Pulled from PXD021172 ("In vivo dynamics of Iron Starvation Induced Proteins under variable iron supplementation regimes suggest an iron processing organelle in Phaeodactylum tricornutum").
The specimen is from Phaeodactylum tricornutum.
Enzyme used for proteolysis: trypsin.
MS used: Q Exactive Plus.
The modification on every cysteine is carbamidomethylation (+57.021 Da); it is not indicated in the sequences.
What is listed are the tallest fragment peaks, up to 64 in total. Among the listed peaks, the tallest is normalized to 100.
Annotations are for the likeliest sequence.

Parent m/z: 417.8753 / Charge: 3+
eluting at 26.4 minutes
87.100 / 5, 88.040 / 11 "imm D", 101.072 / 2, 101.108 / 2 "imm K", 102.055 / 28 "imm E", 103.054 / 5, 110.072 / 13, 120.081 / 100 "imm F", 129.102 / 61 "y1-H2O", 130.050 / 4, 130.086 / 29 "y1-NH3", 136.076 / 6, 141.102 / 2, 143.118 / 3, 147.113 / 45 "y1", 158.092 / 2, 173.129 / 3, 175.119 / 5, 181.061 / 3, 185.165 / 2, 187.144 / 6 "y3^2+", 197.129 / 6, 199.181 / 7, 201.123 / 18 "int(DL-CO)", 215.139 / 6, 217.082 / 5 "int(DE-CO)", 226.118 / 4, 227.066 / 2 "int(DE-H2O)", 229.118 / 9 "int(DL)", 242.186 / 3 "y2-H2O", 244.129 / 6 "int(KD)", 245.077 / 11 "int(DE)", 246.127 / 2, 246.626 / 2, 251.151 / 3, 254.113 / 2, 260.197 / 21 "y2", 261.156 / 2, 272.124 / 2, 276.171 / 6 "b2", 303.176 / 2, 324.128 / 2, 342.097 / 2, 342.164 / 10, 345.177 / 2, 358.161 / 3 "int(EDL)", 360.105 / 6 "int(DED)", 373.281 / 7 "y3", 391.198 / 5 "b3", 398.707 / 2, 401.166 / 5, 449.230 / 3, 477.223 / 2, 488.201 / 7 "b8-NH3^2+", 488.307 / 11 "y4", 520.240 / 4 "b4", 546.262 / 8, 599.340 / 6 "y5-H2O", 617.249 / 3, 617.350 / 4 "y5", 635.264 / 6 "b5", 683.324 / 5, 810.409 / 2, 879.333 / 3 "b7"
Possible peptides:
1. FKDEDEDLIK: 0.99
Formula: C55H86N12O21
Monoisotopic mass: 1250.6030 Da
Bond coverage: 8 of 9
Protein: Heat shock protein 90 (PTTT1_LOCUS36965, A0A8J9SS28)
Protein positions: 569-578
Organism: Phaeodactylum tricornutum
Order taken from the database: F1-K2